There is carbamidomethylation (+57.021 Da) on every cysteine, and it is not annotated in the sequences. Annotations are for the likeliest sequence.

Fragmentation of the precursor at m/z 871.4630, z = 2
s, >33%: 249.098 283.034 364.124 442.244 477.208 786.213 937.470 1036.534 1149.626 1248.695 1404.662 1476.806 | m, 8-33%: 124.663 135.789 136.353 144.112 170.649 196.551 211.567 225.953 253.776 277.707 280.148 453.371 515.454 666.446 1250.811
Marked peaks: 937.470 = y_9; 1036.534 = y_10; 1149.626 = y_11; 1248.695 = y_12; 1476.806 = y_14; 249.098 = b_2-NH3; 364.124 = b_3-NH3; 477.208 = b_4-NH3
Best match: QHDIVIVGYSPLGTSR
Estimated probability: 0.90
Mods: none
Chemical formula: C77H124N22O24
Monoisotopic mass: 1740.9159 Da
Precursor mass error: -2.5 ppm
Backbone bonds with an ion: 5 of 15
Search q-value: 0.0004
Protein: NADP-dependent oxidoreductase domain-containing protein (LOC115595426, A0A671V8K8)
Position in protein: 211-226
Neutral mass: 1740.911 Da
Residues whose order the peaks leave open: Q1-H2, D3-I4, G8-R16

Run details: organism=Sparus aurata. The sample: material: liver; trial: overcrowding; time: 54 days. The peptides result from digestion with trypsin. MS instrument: Q Exactive.